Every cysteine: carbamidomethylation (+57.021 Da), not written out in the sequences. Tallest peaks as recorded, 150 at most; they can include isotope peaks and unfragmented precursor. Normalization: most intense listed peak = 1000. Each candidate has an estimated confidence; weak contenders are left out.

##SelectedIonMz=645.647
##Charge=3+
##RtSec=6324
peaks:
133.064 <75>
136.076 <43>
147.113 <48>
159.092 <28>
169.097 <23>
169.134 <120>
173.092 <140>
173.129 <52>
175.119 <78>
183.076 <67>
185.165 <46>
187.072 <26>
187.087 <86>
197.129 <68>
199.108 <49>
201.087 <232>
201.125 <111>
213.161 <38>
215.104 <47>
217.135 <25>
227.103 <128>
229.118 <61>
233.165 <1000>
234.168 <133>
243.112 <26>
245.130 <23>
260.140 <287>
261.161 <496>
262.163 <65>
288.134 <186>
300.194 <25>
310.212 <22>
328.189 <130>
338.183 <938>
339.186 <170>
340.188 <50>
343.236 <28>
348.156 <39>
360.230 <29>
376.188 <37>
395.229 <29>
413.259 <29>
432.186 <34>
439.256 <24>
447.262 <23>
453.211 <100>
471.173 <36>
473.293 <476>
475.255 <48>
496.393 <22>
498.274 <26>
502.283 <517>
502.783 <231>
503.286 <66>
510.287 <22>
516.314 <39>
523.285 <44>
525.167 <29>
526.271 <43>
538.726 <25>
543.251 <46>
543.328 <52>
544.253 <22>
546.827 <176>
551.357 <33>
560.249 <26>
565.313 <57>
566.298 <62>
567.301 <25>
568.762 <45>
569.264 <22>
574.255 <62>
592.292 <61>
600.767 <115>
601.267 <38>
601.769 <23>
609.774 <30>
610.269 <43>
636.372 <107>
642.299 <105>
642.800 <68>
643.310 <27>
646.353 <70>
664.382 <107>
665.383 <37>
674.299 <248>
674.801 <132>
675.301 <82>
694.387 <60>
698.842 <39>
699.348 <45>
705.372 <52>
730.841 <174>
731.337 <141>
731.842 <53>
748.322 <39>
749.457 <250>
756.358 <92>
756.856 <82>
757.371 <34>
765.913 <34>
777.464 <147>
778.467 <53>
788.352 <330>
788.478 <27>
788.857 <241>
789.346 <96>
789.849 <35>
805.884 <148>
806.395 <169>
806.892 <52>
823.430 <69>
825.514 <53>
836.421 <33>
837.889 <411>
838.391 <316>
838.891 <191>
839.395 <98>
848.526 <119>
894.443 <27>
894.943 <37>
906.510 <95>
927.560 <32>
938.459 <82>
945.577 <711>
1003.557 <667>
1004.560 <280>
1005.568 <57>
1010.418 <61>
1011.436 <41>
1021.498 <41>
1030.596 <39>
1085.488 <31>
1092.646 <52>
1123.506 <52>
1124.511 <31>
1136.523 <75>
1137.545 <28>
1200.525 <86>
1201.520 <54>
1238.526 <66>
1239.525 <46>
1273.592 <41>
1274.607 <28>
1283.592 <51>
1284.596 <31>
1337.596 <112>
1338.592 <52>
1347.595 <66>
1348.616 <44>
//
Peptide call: FLVDIFDM(ox)DEKIDYR (confident)
Modified residues: oxidation on M8 | Bonds covered: 14 of 14 | Protein match: Low-affinity Fe(2+) transport protein (FET4, P40988) | Residues: 306-320 | Species: Saccharomyces cerevisiae | Observed mass: 1933.919 Da | Order not fixed by the main ion series: none
Fragment assignments:
136.076  Y immonium
175.119  y_1
233.165  a_2
234.168  a_2 13C
261.161  b_2
262.163  b_2 13C
328.189  LVD internal
338.183  y_2
339.186  y_2 13C
340.188  y_2 13C2
360.230  b_3
376.188  DIF internal
447.262  a_4
453.211  y_3
475.255  b_4
525.167  FDM(ox)D internal
543.251  y_8++
566.298  y_4
567.301  y_4 13C
568.762  y_9-CH4SO++
569.264  y_9-CH4SO++ 13C
600.767  y_9++
601.267  y_9++ 13C
601.769  y_9++ 13C2
642.299  y_10-CH4SO++
642.800  y_10-CH4SO++ 13C
674.299  y_10++
674.801  y_10++ 13C
675.301  y_10++ 13C2
694.387  y_5
698.842  y_11-CH4SO++
699.348  y_11-CH4SO++ 13C
730.841  y_11++
731.337  y_11++ 13C
731.842  y_11++ 13C2
756.358  y_12-CH4SO++
756.856  y_12-CH4SO++ 13C
788.352  y_12++
788.857  y_12++ 13C
805.884  y_13-CH4SO++
806.395  y_6-NH3
823.430  y_6
837.889  y_13++
838.391  y_13++ 13C
838.891  y_13++ 13C2
839.395  y_13++ 13C3
894.443  y_14++
894.943  y_14++ 13C
938.459  y_7
1021.498  y_8-CH4SO
1085.488  y_8
1136.523  y_9-CH4SO
1200.525  y_9
1201.520  y_9 13C
1283.592  y_10-CH4SO
1284.596  y_10-CH4SO 13C
1347.595  y_10

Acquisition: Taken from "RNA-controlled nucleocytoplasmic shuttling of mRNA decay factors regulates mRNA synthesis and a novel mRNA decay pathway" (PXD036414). The biological source of the sample is Saccharomyces cerevisiae. Conditions of this sample: treatment: anti-FLAG pull-down (bait Xrn1-FLAG); extract: SDS-PAGE in-gel tryptic digest. Digestion protease: trypsin. Fragmentation: HCD; instrument: Q Exactive.